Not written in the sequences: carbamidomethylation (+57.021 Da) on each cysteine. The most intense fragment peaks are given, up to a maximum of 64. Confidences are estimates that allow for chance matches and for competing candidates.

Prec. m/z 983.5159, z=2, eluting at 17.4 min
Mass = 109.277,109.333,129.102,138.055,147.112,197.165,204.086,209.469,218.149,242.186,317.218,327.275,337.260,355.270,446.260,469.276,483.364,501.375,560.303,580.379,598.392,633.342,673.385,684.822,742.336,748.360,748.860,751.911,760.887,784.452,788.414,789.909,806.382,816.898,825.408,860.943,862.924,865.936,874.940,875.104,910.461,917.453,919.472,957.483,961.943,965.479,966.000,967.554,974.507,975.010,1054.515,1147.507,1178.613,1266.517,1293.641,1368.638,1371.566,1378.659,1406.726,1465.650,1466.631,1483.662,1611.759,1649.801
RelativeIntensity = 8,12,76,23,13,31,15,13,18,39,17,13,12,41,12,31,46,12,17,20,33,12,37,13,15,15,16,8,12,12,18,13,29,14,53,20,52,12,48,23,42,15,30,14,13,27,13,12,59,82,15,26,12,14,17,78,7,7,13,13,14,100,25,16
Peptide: KIIKDGEQHEDLNEVAK
P(correct): 0.99
Modifications: none
Formula: C84H140N24O30
Matched intensity: 76%
Bonds covered: 15 of 16
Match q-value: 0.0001
Protein match: Apoptosis-inducing factor 1, mitochondrial (AIFM1, O95831)
Residues: 590-606
Organism: Homo sapiens
Neutral mass: 1965.017 Da
Order taken from the database: G6-E7
Marked peaks: y1-H2O at 129.10; y1 at 147.11; y2 at 218.15; b2 at 242.19; y3 at 317.22; a3 at 327.28; b3-H2O at 337.26; b3 at 355.27; y4 at 446.26; b4 at 483.36; y5 at 560.30; b5-H2O at 580.38; b5 at 598.39; y6 at 673.39; y12 2+ at 684.82; y13 2+ at 742.34; b13 2+ at 760.89; b7 at 784.45; y7 at 788.41; y14 2+ at 806.38; b14-NH3 2+ at 816.90; b14 2+ at 825.41; y15 2+ at 862.92; b15-H2O 2+ at 865.94; b15 2+ at 874.94; b16 2+ at 910.46; y8 at 917.45; y16 2+ at 919.47; precursor-H2O 2+ at 974.51; precursor-H2O 2+ M+1 at 975.01; y9 at 1054.52; b10 at 1178.61; b11 at 1293.64; y12 at 1368.64; b12 at 1406.73; y13-H2O at 1465.65; y13-NH3 at 1466.63; y13 at 1483.66; y14 at 1611.76; b14 at 1649.80

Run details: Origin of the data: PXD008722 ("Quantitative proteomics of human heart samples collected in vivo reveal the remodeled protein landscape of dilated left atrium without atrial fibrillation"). Taxon: Homo sapiens. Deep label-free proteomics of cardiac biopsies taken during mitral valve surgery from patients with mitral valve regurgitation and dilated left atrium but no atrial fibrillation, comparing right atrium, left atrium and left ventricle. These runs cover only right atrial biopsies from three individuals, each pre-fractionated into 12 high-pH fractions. The protease used was trypsin. The spectra come from Q Exactive, and fragmentation was by HCD.